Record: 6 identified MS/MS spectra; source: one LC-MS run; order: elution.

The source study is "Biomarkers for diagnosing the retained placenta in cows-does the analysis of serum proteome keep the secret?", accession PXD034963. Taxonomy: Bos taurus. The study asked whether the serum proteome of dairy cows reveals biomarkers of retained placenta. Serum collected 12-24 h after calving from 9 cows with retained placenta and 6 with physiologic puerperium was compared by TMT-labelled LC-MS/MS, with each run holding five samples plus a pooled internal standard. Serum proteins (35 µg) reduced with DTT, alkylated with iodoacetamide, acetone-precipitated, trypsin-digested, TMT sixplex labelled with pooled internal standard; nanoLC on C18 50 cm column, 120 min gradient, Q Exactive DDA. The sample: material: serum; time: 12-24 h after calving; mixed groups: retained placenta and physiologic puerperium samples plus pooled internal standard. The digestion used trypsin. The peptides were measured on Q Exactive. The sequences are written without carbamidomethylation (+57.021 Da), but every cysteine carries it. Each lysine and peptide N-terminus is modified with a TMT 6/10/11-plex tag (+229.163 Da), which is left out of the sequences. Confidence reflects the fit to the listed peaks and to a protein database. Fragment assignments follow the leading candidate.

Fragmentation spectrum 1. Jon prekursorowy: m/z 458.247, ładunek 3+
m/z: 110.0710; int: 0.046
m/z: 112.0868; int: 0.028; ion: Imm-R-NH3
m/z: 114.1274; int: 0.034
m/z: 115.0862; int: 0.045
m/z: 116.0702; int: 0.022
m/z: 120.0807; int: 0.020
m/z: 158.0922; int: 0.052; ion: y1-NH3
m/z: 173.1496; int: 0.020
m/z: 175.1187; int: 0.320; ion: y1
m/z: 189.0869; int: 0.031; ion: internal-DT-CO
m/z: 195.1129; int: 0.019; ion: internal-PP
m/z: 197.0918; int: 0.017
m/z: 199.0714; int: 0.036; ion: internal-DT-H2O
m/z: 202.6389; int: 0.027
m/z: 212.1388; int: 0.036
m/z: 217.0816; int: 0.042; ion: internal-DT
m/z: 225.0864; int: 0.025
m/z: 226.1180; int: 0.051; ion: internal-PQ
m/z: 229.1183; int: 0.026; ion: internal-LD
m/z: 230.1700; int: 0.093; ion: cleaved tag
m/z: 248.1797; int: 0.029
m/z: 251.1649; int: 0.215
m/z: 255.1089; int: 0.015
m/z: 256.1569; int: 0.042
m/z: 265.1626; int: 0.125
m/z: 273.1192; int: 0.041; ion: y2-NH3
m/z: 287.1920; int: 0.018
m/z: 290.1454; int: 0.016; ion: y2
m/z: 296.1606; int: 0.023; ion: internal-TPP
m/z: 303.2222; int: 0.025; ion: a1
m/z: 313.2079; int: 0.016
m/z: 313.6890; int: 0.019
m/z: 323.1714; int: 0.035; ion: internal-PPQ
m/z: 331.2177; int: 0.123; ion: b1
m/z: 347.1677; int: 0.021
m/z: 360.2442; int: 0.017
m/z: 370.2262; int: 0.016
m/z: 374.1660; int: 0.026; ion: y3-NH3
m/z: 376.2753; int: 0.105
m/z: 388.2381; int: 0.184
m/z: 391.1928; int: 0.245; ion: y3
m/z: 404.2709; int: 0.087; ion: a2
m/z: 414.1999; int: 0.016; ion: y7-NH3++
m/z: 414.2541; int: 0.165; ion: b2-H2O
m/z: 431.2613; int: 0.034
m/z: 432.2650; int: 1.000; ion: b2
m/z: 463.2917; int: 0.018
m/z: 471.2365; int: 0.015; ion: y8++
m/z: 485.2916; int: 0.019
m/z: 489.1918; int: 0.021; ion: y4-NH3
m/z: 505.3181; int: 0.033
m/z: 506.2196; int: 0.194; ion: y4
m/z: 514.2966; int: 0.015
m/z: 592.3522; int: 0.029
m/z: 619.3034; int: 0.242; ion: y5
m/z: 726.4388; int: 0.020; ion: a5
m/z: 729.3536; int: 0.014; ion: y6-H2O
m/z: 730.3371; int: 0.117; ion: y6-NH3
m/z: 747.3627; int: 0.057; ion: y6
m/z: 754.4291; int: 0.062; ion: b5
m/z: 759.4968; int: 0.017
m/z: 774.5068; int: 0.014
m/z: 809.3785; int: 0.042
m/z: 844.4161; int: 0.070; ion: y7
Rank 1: TTPPQLDTDR (99%)
Mods: only the fixed ones
Measured neutral mass: 1371.719 Da

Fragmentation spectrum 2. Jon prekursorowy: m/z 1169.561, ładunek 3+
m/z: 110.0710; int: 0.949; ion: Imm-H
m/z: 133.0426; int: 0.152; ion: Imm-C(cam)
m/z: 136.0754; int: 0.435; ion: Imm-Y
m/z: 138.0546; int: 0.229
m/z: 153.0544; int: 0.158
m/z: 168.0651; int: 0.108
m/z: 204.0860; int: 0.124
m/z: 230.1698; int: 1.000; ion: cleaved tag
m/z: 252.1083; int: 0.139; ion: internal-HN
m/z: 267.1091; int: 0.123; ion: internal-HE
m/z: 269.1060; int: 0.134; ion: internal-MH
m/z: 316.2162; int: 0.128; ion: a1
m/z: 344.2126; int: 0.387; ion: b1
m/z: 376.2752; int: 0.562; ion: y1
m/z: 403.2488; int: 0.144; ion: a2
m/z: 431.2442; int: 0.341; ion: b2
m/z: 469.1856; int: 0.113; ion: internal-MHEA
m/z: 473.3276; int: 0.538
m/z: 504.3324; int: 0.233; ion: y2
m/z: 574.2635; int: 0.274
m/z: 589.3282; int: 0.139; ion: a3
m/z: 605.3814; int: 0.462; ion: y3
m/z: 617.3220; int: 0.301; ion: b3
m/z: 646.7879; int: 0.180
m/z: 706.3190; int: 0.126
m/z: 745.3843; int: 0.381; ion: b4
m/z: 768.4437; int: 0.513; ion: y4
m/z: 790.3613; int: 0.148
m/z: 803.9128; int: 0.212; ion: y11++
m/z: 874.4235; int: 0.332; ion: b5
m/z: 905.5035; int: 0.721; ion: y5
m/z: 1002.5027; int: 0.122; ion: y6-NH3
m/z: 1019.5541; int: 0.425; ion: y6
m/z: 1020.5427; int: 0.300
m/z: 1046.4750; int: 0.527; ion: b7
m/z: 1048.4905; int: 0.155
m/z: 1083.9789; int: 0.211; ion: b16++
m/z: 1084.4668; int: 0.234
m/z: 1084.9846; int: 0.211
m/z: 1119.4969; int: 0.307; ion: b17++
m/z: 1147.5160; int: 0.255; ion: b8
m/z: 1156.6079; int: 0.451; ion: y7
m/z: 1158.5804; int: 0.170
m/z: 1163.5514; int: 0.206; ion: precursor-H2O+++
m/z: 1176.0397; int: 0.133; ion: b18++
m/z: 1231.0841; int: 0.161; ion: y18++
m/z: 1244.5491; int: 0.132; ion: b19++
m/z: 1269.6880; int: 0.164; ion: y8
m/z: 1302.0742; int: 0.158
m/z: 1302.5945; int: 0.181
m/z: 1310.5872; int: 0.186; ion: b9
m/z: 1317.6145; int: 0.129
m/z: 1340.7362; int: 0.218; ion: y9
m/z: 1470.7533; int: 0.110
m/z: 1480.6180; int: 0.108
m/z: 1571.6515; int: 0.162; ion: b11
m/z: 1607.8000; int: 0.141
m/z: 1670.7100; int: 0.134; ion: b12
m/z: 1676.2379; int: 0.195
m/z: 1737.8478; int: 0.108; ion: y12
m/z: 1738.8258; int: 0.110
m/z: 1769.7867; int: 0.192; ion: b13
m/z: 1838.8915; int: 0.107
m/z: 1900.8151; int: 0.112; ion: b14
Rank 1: NSWQEGDTYTCVVMHEALHNHYTQK (99%)
Mods: only the fixed ones
Measured neutral mass: 3505.661 Da

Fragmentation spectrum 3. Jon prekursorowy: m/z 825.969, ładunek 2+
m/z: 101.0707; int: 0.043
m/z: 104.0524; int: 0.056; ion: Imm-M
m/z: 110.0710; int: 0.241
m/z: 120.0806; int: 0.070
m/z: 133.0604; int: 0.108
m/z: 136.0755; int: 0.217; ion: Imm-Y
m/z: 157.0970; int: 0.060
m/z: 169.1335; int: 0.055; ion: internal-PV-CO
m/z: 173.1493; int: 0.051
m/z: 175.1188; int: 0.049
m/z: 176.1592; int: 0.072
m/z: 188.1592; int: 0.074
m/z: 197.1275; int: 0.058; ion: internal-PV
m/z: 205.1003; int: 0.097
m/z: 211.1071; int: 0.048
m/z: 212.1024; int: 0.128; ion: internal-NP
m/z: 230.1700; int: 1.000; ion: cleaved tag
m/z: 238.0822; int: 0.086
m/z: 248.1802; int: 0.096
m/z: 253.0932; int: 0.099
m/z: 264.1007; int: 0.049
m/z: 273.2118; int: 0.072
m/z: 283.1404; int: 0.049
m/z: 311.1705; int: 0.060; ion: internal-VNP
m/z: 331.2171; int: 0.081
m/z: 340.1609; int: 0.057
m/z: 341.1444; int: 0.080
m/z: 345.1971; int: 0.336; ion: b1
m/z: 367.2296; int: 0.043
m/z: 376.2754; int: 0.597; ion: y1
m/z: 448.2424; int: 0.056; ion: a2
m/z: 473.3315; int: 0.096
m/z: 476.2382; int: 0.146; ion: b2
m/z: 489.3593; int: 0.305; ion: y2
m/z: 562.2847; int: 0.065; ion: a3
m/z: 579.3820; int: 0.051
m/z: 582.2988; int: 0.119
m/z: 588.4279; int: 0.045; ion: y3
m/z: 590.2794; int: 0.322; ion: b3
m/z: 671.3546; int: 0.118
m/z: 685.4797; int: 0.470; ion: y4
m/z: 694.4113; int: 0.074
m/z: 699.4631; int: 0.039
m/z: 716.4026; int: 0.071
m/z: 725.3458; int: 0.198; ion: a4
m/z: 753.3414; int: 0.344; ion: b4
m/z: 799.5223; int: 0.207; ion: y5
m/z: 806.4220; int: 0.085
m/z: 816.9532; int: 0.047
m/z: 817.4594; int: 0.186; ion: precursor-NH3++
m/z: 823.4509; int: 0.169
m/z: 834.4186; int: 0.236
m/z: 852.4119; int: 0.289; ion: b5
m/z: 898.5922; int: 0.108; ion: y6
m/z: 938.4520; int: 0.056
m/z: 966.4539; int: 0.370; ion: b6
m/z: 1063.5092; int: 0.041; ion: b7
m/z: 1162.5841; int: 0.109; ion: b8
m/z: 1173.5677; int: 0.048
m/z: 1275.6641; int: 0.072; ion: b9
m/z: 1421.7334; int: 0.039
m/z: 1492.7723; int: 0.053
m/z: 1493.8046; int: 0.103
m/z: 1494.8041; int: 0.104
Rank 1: DMNYVNPVIK (99%)
Mods: only the fixed ones
Protein match: Complement component 5 (C5, A0A0F6QMJ3)
Protein positions: 1263-1272
Measured neutral mass: 1649.923 Da

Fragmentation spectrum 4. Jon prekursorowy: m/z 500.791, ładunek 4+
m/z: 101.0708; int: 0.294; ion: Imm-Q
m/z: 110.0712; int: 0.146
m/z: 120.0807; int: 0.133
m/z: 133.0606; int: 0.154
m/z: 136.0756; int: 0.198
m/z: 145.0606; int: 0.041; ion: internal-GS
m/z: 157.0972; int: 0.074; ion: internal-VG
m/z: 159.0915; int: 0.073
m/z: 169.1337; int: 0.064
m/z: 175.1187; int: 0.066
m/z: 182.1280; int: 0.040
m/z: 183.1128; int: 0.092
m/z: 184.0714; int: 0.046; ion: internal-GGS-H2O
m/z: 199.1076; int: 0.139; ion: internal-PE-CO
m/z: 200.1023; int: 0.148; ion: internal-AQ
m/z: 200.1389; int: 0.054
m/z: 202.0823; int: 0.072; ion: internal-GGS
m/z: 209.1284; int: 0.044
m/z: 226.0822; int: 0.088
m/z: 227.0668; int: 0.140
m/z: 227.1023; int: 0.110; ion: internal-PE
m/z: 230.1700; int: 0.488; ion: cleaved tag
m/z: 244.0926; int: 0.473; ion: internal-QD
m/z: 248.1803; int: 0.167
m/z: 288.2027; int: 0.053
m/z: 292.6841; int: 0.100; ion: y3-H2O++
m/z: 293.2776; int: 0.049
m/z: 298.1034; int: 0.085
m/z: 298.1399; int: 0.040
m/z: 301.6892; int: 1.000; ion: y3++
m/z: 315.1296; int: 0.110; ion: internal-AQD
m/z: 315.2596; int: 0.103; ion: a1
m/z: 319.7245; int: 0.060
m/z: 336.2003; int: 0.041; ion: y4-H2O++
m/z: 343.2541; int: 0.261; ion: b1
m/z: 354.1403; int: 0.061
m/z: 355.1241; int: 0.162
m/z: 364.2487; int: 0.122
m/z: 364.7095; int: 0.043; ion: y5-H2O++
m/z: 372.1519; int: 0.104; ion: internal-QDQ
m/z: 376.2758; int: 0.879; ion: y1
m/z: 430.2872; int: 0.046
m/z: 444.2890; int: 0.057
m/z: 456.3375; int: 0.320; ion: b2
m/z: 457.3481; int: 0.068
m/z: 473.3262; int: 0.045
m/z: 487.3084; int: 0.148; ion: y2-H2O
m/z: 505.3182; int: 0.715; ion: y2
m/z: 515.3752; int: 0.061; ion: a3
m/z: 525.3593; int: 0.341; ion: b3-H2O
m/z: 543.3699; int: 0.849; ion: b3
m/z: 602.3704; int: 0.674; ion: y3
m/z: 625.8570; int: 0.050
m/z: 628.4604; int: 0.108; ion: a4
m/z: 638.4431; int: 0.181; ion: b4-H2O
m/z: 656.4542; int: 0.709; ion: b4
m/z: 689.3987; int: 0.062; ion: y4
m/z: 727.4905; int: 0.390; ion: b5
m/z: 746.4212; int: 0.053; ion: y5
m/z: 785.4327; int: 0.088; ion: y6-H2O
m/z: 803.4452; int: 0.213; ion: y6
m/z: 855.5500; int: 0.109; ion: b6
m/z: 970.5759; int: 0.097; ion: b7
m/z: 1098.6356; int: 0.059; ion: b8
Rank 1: ILSLAQDQVGGSPEK (99%)
Mods: only the fixed ones
Protein match: Complement component 4A (C4A, A0AAA9S3H4)
Protein positions: 1084-1098
Measured neutral mass: 1999.135 Da

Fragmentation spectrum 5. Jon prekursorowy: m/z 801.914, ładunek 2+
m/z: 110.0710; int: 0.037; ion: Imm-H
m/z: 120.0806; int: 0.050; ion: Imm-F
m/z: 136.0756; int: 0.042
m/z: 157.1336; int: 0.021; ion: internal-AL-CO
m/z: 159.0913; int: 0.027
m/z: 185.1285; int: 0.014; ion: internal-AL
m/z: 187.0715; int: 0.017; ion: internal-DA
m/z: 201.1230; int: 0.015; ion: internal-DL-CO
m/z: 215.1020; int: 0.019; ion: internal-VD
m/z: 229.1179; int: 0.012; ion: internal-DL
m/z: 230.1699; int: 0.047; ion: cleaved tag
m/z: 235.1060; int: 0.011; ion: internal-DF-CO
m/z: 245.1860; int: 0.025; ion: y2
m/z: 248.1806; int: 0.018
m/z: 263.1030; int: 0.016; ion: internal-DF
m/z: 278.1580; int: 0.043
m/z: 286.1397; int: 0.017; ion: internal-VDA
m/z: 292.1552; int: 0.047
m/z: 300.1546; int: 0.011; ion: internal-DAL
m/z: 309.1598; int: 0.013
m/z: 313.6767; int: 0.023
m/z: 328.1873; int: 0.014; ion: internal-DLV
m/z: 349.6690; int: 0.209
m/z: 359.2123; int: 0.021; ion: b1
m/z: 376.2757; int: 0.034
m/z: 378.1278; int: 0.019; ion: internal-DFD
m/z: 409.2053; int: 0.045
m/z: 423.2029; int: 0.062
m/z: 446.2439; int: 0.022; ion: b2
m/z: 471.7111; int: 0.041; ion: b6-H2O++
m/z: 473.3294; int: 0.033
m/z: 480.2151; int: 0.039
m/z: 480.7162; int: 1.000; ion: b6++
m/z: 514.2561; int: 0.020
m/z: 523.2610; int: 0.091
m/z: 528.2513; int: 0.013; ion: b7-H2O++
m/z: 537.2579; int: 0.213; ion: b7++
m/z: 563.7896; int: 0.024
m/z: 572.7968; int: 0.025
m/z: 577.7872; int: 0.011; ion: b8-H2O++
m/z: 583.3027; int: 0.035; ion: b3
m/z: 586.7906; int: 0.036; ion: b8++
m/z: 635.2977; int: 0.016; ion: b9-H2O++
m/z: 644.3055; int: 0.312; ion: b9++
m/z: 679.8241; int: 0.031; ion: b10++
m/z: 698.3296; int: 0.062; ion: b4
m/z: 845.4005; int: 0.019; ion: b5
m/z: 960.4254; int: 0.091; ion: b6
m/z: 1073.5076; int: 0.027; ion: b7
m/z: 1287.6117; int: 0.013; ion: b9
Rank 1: ESHDFDLVDALL (99%)
Mods: only the fixed ones
Measured neutral mass: 1601.813 Da

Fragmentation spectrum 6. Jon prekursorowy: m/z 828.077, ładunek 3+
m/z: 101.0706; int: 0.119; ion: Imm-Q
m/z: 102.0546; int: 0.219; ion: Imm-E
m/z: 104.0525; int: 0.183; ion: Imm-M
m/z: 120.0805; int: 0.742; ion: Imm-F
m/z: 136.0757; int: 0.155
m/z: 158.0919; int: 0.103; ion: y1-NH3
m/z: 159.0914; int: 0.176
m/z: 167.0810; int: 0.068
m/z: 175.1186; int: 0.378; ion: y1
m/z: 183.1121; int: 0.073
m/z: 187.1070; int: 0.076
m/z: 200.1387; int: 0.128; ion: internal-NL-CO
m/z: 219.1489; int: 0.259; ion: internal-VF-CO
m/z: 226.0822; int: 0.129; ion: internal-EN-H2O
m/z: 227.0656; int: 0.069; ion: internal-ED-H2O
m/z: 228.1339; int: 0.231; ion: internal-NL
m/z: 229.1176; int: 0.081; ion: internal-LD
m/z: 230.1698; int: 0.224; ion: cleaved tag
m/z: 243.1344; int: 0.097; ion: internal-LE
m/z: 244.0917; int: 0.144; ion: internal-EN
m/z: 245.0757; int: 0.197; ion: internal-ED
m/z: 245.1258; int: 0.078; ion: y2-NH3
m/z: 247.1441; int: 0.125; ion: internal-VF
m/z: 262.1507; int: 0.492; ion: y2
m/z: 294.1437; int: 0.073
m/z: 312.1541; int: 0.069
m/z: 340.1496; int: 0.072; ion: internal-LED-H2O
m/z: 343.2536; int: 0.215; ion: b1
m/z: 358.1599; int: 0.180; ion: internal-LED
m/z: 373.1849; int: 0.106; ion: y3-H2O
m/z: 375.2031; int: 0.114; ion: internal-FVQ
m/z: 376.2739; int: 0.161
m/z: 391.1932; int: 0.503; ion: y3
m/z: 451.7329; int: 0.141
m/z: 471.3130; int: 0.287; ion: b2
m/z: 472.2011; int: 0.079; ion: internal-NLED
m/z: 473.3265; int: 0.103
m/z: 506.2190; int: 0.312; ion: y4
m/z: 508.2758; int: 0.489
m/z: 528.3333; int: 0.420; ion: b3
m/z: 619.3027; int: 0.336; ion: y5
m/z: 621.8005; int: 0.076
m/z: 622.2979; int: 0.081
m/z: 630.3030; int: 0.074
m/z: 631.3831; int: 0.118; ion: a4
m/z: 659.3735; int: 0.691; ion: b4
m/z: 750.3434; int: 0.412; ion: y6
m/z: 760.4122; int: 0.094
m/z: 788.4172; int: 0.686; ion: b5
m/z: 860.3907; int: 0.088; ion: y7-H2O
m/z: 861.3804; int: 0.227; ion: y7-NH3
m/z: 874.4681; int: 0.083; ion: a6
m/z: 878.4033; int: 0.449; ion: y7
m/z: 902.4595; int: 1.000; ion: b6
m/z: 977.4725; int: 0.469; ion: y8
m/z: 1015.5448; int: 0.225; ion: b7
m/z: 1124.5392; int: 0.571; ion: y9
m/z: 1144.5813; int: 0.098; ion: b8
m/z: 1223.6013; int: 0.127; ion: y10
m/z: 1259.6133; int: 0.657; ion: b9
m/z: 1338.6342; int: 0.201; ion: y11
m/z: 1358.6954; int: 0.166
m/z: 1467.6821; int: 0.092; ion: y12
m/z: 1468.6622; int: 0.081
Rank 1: LQGMENLEDVFVQMLDESR (99%)
Mods: only the fixed ones
Protein match: Complement factor B (CFB, P81187)
Protein positions: 455-473
Measured neutral mass: 2481.209 Da